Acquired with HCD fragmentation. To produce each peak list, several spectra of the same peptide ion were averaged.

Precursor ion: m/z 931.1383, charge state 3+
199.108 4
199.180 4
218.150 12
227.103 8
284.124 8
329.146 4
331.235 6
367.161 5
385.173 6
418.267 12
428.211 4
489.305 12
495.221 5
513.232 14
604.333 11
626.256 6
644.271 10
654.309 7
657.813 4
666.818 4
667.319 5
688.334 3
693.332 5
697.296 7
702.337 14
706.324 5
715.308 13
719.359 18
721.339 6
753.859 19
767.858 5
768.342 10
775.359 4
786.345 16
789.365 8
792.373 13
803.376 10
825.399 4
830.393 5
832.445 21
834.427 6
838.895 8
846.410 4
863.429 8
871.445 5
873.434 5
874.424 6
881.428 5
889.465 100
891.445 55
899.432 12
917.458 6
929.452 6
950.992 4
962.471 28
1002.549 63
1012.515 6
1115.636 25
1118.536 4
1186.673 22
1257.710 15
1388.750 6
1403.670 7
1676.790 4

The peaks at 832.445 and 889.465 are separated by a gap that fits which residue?
The separation is 57.020, consistent with glycine (G) at residue mass 57.021.

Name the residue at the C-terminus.
K, lysine.

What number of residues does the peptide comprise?
Residue count: 28.

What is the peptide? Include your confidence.
GKFMQEAVPEGTGAMAAIIGLDDASIAK, probability 0.99

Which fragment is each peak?
218.150: y2+; 331.235: y3+; 418.267: y4+; 489.305: y5+; 604.333: y6+; 719.359: y7+; 832.445: y8+; 889.465: y9+; 1002.549: y10+; 1115.636: y11+; 1186.673: y12+; 1257.710: y13+; 1388.750: y14+; 950.992: y20++; 721.339: b6+; 792.373: b7+; 891.445: b8+; 666.818: b13++; 1403.670: b14+; 702.337: b14++; 767.858: b15++; 803.376: b16++; 1676.790: b17+; 838.895: b17++; 873.434: b8-H2O+; 874.424: b8-NH3+; 657.813: b13-H2O++; 693.332: b14-H2O++; 199.108: int PE-CO; 227.103: int PE; 284.124: int PEG; 329.146: int QEA; 385.173: int PEGT; 428.211: int QEAV; 513.232: int PEGTGA; 667.319: b13++ isotope

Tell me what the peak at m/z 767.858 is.
For m/z 767.858, the assignment is b15++: the first 15 residues (GKFMQEAVPEGTGAM), charge 2+.

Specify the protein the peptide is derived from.
Malonyl CoA-acyl carrier protein transacylase (fabD, P0AAI9), residues 118 to 145.